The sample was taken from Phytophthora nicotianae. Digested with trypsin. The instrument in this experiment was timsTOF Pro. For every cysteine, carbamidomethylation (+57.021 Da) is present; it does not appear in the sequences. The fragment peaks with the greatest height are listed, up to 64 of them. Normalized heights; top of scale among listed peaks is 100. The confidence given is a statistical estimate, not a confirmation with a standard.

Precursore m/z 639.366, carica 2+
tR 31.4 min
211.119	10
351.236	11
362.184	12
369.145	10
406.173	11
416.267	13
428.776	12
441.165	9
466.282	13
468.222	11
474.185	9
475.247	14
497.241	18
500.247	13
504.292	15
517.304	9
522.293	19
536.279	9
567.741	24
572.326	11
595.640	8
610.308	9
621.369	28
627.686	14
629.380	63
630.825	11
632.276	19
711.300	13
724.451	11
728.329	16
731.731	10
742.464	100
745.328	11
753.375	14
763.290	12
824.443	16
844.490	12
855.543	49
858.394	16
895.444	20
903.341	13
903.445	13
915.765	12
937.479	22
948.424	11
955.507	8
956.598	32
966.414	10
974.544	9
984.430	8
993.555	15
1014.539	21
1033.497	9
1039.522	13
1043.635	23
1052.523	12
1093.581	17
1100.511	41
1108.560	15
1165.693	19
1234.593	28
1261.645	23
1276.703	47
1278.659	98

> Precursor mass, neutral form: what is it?
1276.717 Da, which is the difference m/z − 1.00728 multiplied by 2.

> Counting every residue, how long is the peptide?
11 amino acid residues.

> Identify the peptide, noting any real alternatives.
- SFSTIILQVNR (99%)

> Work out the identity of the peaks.
b5 at 536.279 | y5 at 629.380 | y6 at 742.464 | y7 at 855.543 | y8 at 956.598 | y9 at 1043.635